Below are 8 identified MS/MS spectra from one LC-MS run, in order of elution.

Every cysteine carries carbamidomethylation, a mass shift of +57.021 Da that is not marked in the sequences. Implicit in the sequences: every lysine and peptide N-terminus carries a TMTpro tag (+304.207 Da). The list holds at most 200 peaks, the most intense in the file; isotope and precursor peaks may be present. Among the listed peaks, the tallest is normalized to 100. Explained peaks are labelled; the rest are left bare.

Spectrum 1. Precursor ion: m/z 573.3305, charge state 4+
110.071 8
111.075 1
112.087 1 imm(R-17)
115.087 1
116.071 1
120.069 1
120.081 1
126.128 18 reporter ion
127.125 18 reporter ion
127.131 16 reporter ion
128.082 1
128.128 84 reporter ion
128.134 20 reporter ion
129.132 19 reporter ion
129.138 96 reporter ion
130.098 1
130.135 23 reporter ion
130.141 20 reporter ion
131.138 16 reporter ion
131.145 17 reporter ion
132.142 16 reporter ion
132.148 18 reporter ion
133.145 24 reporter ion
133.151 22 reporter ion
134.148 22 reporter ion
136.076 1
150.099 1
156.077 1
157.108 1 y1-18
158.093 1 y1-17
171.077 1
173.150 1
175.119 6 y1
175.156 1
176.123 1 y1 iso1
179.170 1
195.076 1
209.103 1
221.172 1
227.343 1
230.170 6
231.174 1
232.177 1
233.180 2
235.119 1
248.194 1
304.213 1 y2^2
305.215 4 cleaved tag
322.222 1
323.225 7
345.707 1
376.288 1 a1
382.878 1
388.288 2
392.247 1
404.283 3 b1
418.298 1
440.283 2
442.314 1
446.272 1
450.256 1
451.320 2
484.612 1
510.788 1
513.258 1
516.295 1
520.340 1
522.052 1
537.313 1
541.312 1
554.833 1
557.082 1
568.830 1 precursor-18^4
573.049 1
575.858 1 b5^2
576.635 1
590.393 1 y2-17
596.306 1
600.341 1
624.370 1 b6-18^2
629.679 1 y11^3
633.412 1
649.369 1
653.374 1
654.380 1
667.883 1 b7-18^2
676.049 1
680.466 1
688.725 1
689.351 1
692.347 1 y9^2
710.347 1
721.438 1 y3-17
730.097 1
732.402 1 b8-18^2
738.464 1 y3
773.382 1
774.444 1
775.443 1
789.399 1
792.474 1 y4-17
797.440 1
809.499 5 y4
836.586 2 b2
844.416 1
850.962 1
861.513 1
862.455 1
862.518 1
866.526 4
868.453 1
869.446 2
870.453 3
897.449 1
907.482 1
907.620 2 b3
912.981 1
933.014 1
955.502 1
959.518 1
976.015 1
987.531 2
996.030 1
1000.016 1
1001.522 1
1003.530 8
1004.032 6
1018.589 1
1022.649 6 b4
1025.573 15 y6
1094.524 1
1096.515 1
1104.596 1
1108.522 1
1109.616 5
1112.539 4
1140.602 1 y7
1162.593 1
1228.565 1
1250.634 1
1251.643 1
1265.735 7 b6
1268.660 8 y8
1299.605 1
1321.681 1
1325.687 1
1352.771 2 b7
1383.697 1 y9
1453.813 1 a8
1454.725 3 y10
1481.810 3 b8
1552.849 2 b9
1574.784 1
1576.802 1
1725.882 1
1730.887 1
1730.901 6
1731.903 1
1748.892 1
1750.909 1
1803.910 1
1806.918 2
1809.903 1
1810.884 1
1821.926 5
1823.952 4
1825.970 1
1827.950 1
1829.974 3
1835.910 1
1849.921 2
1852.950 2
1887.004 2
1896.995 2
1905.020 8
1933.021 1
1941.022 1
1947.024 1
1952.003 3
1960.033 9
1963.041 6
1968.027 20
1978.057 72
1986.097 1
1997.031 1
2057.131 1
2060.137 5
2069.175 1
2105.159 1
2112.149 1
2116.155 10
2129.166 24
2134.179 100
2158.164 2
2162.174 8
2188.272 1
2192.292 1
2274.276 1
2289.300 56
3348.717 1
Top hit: VKADQDSEAMKR, 99%
Calculated mass: 2289.2933 Da
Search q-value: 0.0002
Precursor neutral mass: 2289.293 Da
Residues the ladder does not order: none

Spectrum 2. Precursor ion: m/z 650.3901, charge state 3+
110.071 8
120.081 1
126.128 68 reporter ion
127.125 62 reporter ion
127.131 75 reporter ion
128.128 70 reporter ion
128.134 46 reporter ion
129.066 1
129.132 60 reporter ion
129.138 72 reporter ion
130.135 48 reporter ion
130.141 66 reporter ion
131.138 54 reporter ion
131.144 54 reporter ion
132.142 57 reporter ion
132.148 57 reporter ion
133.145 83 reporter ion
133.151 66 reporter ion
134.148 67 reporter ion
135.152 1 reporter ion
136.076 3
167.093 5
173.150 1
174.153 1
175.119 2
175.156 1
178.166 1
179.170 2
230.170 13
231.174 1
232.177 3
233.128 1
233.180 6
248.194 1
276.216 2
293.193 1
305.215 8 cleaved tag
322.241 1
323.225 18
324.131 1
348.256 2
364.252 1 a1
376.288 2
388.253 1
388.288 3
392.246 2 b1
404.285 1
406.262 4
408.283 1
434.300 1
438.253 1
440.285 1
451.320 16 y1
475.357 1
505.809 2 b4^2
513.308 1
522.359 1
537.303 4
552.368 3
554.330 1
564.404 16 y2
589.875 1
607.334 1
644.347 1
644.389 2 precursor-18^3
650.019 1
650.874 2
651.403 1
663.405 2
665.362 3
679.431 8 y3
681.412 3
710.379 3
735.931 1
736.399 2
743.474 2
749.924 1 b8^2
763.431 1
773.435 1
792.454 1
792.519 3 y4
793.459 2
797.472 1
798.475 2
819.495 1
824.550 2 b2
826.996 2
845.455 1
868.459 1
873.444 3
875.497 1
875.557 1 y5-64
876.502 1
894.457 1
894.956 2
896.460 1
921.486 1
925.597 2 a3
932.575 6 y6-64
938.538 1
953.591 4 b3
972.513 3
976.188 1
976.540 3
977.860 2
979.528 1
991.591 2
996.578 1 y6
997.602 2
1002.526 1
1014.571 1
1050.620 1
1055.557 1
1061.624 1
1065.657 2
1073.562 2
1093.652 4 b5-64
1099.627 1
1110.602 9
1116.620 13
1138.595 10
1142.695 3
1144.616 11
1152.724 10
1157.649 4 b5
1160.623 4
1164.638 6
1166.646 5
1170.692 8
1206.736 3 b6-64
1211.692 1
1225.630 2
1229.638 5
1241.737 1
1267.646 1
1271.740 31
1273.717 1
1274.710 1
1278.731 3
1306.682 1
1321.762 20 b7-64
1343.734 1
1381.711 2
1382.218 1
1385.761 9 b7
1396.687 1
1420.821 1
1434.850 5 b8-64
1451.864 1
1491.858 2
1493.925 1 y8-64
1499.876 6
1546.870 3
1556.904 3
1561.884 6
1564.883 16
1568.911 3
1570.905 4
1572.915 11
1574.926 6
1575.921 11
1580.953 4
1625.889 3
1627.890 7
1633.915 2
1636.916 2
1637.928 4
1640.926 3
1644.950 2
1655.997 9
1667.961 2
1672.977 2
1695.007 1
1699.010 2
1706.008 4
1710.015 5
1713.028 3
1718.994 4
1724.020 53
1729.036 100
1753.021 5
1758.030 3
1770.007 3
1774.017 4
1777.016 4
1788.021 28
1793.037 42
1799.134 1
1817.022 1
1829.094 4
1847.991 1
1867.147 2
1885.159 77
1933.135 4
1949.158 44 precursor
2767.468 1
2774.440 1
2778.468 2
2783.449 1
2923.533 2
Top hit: SKEGM[+15.9949]IDIK, 90%
Calculated mass: 1948.1485 Da
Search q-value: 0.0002
Precursor neutral mass: 1948.148 Da
Residues the ladder does not order: none

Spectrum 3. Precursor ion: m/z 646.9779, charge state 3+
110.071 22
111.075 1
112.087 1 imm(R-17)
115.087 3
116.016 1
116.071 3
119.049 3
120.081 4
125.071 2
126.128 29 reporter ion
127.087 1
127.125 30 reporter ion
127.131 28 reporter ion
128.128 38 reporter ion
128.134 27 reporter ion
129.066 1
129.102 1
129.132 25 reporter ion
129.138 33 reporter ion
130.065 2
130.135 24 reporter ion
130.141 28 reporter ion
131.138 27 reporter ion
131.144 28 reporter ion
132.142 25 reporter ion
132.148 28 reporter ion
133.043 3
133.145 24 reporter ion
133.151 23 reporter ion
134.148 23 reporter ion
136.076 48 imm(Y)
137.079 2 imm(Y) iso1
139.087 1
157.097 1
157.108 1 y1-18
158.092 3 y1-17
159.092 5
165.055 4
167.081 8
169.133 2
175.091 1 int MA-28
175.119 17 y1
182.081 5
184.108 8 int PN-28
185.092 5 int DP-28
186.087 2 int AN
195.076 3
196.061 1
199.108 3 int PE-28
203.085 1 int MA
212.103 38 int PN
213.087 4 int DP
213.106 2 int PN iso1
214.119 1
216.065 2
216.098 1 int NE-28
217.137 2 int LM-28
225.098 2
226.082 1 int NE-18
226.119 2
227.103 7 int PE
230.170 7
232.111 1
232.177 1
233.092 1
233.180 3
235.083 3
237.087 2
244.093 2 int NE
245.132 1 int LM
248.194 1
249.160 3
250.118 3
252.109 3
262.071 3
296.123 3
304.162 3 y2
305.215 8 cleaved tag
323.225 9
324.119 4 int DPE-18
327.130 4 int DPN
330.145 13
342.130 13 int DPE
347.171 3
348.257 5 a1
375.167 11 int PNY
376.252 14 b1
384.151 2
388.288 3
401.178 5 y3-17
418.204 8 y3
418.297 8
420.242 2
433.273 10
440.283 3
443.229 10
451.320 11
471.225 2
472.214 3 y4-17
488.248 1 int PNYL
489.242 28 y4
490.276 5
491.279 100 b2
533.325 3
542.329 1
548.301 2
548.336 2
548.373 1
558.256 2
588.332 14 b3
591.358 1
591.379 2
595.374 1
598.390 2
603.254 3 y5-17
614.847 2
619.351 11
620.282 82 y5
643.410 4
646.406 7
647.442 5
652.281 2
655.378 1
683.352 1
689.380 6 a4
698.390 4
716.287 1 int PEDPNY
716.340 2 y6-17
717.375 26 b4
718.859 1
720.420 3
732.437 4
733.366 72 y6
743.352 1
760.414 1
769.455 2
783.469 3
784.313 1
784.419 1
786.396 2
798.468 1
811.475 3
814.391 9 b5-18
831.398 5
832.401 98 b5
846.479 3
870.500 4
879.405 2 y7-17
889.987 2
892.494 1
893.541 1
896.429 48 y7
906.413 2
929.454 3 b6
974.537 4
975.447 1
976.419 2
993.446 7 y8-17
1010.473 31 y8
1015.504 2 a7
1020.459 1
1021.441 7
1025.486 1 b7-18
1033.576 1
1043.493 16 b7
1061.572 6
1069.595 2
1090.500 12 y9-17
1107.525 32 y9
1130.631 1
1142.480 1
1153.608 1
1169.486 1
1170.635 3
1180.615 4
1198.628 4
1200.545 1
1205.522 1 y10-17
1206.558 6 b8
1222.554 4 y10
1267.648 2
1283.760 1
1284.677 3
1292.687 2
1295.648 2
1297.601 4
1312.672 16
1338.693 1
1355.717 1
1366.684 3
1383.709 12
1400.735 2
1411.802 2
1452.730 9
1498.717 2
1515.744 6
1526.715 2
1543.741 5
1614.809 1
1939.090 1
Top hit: ADPEDPNYLMANER, 99%
Calculated mass: 1937.9114 Da
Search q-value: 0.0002
Precursor neutral mass: 1937.912 Da
Residues the ladder does not order: none

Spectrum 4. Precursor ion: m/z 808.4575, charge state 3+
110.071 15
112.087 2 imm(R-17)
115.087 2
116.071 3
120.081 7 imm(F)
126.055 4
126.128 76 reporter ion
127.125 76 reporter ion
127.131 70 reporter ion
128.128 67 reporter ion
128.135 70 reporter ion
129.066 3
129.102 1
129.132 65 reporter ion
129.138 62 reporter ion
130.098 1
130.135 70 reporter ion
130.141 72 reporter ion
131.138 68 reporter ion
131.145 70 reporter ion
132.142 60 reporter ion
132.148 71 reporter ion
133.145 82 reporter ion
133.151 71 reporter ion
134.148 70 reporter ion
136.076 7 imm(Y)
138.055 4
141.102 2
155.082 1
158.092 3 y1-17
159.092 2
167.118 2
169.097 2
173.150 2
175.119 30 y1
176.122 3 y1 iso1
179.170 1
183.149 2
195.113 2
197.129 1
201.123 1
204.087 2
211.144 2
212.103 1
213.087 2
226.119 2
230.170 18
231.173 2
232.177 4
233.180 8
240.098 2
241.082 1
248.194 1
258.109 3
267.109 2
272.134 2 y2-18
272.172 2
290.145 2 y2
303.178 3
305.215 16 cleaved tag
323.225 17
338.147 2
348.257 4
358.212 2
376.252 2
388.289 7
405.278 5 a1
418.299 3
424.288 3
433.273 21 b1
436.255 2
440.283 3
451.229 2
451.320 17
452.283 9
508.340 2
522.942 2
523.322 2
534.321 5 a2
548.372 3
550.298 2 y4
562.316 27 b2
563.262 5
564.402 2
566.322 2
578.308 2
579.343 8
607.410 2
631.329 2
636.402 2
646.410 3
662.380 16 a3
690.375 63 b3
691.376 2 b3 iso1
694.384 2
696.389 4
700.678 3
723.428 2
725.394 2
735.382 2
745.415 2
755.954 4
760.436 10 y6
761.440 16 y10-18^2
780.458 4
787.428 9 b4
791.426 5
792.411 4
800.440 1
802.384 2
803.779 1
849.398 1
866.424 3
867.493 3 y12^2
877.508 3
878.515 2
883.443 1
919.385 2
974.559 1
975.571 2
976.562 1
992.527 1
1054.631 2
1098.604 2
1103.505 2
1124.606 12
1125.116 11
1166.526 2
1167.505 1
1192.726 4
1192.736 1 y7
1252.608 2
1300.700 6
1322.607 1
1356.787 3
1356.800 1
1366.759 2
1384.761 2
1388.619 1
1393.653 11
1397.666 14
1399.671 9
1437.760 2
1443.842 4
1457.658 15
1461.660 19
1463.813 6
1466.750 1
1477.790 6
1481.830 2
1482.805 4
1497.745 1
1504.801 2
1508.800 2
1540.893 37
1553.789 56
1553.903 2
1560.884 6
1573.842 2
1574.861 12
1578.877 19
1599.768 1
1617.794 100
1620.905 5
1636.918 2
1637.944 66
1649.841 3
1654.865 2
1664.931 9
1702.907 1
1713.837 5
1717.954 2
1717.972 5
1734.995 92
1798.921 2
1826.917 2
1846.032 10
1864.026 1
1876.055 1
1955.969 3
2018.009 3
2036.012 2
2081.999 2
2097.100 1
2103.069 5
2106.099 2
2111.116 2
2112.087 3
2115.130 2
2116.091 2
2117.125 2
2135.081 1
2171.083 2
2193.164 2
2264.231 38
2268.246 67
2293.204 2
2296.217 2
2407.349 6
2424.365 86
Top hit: QEQPPPSYKPLFLDR, 99%
Calculated mass: 2422.3506 Da
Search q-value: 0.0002
Precursor neutral mass: 2422.351 Da
Residues the ladder does not order: P5-Y8, P10-L11, F12-L13

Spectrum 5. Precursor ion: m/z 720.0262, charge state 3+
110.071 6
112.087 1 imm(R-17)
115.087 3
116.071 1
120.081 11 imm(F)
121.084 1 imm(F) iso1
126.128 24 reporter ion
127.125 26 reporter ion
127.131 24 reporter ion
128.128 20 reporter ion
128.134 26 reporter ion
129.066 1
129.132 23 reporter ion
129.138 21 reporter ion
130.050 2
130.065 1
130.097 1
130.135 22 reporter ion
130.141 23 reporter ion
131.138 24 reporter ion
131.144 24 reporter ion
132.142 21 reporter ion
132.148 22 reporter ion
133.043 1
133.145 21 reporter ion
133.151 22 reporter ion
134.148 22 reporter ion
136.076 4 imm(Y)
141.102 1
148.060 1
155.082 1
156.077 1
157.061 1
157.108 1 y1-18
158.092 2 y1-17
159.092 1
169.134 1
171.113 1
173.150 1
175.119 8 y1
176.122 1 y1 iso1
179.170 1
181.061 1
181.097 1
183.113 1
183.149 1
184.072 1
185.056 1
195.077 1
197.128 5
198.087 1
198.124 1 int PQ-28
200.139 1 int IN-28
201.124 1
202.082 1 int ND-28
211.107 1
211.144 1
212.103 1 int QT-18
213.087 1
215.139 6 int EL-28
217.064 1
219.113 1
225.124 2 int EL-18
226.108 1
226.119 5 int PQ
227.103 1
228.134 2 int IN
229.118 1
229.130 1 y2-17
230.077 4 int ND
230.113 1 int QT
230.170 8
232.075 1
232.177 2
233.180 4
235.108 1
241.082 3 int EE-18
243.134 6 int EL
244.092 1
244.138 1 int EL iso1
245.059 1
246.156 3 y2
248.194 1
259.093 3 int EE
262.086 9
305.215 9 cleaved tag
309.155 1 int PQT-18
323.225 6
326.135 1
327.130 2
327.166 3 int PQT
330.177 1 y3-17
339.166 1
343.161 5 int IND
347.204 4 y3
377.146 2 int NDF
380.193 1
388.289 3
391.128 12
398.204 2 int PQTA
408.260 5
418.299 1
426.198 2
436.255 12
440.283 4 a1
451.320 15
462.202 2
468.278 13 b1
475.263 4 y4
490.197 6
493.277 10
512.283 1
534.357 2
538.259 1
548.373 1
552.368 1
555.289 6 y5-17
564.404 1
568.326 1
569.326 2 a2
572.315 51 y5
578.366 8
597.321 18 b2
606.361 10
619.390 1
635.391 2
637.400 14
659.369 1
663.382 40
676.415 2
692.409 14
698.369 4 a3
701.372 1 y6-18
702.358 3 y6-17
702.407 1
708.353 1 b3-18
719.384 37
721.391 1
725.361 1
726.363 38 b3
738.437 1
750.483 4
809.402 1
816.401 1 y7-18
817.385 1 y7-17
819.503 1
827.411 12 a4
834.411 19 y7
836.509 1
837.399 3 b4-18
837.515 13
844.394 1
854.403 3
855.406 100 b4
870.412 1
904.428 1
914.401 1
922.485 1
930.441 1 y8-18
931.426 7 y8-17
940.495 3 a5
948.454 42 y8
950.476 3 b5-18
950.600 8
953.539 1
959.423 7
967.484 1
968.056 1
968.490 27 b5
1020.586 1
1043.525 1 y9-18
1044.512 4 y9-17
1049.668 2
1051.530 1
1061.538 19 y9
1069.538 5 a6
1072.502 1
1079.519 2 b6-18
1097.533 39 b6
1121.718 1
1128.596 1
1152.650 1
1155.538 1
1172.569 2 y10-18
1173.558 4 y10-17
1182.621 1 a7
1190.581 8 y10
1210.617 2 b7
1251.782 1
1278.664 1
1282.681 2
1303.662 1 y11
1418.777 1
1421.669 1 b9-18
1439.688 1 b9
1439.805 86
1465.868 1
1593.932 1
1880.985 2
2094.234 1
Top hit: YEEELEINDFPQTAR, 99%
Calculated mass: 2157.0551 Da
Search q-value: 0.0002
Precursor neutral mass: 2157.057 Da
Residues the ladder does not order: none

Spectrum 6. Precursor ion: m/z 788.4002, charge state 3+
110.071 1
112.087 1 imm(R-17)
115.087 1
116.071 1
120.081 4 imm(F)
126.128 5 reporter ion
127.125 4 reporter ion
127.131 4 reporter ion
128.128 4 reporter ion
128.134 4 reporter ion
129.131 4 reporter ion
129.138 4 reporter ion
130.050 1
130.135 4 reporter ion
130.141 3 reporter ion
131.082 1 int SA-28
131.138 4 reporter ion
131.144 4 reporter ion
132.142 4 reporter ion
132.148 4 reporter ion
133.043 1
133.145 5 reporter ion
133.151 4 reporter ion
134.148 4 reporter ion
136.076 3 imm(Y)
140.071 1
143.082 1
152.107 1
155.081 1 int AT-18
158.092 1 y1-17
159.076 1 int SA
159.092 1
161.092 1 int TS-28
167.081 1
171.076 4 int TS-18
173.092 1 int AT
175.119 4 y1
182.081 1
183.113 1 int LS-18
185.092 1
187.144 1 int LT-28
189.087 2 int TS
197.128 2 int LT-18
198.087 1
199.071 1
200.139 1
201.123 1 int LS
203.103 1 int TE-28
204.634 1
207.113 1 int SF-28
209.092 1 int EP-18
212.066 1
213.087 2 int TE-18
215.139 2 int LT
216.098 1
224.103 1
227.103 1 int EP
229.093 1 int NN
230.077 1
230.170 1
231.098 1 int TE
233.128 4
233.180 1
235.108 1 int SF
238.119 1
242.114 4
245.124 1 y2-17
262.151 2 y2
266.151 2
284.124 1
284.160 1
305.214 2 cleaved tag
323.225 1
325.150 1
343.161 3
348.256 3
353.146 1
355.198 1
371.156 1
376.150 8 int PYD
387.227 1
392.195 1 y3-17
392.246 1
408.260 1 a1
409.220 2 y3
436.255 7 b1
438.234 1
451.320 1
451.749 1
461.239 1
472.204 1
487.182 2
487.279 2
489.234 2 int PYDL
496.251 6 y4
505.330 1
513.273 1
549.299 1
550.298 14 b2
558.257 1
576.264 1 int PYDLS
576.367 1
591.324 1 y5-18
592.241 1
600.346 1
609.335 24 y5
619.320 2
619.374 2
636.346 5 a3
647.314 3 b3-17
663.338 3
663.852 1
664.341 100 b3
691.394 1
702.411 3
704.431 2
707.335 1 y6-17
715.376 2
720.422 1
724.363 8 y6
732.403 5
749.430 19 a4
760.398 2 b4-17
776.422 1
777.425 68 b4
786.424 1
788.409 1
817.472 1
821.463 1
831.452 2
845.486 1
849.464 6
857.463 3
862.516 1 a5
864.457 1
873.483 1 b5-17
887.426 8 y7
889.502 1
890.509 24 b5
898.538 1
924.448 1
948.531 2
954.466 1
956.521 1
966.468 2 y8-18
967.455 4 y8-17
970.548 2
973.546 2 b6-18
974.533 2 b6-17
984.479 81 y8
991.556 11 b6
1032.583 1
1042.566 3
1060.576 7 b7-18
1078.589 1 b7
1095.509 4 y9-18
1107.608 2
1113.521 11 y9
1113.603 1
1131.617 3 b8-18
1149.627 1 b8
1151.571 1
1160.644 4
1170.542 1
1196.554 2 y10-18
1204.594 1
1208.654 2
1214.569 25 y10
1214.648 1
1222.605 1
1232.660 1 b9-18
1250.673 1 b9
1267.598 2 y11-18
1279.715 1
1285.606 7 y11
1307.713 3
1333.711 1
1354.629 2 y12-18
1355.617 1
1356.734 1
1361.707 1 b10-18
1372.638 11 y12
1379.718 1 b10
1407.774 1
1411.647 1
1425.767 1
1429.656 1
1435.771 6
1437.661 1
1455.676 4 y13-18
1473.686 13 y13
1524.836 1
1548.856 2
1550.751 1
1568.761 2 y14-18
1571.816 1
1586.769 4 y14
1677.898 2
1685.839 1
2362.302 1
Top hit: MNNILTSATEPYDLSFSR, 99%
Calculated mass: 2362.1800 Da
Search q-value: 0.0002
Precursor neutral mass: 2362.179 Da
Residues the ladder does not order: none

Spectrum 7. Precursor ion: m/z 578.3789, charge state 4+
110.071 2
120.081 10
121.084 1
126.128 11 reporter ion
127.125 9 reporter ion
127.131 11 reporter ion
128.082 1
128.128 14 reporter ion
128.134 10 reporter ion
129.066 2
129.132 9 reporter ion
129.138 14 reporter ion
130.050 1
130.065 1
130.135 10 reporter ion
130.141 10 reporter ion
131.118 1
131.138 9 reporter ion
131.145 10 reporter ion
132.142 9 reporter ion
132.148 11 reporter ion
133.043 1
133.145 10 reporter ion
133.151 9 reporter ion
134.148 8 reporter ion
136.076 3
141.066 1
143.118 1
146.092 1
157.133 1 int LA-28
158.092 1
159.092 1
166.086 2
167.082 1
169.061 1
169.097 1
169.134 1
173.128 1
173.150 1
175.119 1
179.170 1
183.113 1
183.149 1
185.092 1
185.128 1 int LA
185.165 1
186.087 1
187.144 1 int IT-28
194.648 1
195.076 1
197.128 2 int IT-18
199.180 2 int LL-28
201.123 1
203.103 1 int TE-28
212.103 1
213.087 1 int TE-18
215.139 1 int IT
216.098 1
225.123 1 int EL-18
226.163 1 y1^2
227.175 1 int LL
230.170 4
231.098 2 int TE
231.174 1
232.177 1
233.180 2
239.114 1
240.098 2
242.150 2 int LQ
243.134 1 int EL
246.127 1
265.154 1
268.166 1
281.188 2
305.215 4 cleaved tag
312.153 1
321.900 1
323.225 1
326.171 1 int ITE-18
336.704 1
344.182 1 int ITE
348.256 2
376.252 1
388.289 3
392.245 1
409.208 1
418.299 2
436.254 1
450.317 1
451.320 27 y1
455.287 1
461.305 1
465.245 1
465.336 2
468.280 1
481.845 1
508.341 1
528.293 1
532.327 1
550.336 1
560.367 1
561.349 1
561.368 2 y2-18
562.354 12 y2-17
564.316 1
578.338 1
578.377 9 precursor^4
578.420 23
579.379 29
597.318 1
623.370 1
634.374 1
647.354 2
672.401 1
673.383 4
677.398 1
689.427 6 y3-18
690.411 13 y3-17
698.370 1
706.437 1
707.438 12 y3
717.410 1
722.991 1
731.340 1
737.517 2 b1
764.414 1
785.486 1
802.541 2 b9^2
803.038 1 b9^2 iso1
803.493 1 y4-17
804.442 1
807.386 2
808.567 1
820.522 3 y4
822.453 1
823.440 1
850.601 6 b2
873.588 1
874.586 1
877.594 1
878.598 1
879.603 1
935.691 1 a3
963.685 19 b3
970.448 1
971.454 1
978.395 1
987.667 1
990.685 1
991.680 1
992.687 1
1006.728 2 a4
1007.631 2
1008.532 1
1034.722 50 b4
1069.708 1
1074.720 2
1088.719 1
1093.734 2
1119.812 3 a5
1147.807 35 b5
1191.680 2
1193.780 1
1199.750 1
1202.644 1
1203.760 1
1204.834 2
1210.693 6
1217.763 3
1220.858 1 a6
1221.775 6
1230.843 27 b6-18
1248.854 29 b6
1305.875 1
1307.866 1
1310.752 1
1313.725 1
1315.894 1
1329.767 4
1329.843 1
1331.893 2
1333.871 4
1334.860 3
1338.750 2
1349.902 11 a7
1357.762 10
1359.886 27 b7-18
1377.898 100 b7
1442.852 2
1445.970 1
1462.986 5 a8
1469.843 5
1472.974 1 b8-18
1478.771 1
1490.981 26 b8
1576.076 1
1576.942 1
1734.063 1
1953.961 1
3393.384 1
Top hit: KLLAITELLQQK, 99%
Calculated mass: 2309.4868 Da
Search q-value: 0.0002
Precursor neutral mass: 2309.486 Da
Residues the ladder does not order: none

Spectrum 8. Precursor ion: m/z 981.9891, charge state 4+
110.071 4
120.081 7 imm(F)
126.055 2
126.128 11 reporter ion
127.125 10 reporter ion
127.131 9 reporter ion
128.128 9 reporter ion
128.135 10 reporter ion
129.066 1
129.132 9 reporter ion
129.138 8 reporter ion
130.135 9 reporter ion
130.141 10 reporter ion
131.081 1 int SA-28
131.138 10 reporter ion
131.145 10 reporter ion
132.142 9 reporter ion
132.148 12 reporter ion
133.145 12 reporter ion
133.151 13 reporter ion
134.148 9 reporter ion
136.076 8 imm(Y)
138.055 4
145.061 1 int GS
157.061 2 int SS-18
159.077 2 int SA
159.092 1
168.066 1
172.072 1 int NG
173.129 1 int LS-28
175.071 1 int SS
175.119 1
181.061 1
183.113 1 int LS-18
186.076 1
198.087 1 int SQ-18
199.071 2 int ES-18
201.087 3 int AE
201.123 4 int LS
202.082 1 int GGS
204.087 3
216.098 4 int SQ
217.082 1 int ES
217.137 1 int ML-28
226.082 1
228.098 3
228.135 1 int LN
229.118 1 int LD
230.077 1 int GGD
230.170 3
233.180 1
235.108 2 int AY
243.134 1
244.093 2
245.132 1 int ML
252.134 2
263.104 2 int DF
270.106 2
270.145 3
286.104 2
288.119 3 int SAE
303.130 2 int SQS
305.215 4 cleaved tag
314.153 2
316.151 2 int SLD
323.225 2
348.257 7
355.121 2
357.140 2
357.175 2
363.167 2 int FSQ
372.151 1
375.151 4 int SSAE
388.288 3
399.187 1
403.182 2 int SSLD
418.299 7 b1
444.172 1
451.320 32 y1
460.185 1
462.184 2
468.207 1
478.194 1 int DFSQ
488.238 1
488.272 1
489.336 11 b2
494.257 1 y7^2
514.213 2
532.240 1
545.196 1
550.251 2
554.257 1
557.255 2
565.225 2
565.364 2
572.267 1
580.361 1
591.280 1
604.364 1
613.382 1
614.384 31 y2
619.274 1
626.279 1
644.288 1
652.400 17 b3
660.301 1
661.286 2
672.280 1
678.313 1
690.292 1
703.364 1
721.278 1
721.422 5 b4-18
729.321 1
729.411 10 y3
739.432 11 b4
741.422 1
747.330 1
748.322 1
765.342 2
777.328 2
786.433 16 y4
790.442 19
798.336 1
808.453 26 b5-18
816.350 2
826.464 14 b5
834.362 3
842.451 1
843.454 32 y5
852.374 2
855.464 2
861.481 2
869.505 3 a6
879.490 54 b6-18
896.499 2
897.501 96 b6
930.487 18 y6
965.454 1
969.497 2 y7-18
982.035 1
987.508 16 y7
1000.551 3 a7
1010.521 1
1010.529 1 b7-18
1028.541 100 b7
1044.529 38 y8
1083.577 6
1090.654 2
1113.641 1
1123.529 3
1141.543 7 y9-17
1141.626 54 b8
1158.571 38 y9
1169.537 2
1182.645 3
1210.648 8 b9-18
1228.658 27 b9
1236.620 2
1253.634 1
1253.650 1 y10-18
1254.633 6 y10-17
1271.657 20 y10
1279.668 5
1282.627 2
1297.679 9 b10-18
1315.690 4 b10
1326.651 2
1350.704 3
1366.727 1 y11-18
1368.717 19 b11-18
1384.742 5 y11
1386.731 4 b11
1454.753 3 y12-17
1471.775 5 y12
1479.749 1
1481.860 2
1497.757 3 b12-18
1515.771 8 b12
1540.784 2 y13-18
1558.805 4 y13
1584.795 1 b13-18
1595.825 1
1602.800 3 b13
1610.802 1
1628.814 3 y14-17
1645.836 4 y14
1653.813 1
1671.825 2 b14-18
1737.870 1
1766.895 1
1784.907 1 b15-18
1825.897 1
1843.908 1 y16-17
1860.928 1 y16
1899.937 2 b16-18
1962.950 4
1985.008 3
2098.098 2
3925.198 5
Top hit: LAYSSAMLSSAESSLDFSQSSSLLNGGSGGDYK, 99%
Calculated mass: 3923.9232 Da
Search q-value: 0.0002
Precursor neutral mass: 3923.927 Da
Residues the ladder does not order: S14-F17, S18-Q19

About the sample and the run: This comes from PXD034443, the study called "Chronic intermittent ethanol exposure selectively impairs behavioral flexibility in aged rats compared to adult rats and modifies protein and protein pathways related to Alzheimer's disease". Organism of origin: Rattus norvegicus. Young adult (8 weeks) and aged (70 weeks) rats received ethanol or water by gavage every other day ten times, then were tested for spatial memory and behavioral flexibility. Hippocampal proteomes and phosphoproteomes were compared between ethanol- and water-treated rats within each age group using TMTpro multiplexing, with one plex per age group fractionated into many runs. Sample details: material: hippocampus; time: young adult (8 weeks old at start); tmt mix: ethanol gavage and water gavage rats; fraction: 6. Digestion was done with trypsin. The instrument used was Q Exactive HF.